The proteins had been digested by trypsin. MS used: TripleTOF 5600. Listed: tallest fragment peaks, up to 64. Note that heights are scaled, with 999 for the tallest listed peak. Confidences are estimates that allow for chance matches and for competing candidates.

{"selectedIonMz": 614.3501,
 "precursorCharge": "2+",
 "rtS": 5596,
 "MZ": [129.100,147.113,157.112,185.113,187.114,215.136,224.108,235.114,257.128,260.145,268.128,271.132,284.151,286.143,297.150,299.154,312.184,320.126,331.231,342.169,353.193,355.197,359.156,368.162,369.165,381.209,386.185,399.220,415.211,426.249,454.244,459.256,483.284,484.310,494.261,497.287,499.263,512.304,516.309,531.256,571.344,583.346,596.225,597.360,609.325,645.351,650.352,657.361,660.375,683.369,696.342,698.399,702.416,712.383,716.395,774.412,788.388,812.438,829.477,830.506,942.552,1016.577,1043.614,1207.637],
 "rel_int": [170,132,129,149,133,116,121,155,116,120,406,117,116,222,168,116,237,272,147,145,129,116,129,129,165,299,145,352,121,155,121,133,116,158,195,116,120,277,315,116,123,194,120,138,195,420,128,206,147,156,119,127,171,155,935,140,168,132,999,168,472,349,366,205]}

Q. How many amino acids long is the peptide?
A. Residues: 12.

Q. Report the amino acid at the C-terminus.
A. K, lysine.

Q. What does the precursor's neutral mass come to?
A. Applying (m/z − 1.00728) × 2 yields 1226.686 Da.

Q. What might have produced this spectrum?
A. SPTLLAEGQALK
Probability: 99%
Next best: none found

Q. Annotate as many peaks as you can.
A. 829.477: y8 | 716.395: y7 | 942.552: y9 | 645.351: y6 | 268.128: b3-18 | 1043.614: y10 | 399.220: b4 | 516.309: y5 | 381.209: b4-18 | 512.304: b5 | 286.143: b3 | 583.346: b6 | 129.100: y1-18 | 484.310: a5 | 712.383: b7 | 331.231: y3 | 812.438: y8-17 | 147.113: y1 | 215.136: TL internal

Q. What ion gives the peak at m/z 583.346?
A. m/z 583.346 is identified as b6, representing the first 6 residues (SPTLLA), charge 1+.